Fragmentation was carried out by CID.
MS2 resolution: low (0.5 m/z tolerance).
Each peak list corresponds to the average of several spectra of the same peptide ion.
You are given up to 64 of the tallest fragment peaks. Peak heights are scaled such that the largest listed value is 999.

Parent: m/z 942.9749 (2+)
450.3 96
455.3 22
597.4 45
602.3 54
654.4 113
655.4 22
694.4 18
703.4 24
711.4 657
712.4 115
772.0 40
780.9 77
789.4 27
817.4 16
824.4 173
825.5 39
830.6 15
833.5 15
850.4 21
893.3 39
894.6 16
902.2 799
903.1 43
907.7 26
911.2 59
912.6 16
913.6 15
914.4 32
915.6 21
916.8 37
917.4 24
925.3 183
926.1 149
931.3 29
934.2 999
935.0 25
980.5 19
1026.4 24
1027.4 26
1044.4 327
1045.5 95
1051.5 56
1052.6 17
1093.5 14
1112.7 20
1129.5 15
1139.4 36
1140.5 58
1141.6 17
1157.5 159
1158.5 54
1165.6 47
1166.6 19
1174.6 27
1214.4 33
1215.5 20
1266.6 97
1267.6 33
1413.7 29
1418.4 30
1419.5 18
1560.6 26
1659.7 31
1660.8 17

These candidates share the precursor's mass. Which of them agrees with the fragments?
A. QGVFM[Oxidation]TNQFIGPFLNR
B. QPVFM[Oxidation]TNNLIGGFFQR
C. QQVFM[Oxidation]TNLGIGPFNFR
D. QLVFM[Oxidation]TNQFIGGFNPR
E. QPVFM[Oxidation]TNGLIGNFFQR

B
Matched fragment ions of the b and y series: 2 for A, 14 for B, 2 for C, 2 for D and 12 for E.

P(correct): 99%
Peak labels: 450.3 -> y3 +FQR | 597.4 -> y4 +F | 654.4 -> y5 +G | 711.4 -> y6 +G | 824.4 -> y7 +I | 1051.5 -> y9 +NL | 1165.6 -> y10 +N | 1266.6 -> y11 +T | 1413.7 -> y12 +M[Oxidation] | 1560.6 -> y13 +F | 780.9 -> y13^2+ | 1659.7 -> y14 +V | 1174.6 -> b10 | 455.3 -> b4-17 | 602.3 -> b5-17 | 703.4 -> b6-17 | 817.4 -> b7-17 | 931.3 -> b8-17 | 1044.4 -> b9-17 | 1157.5 -> b10-17 | 934.2 -> precursor-18^2+ | 655.4 -> y5 13C | 712.4 -> y6 13C | 825.5 -> y7 13C | 1045.5 -> b9-17 13C | 1052.6 -> y9 13C | 1158.5 -> b10-17 13C | 1166.6 -> y10 13C | 1267.6 -> y11 13C | 1660.8 -> y14 13C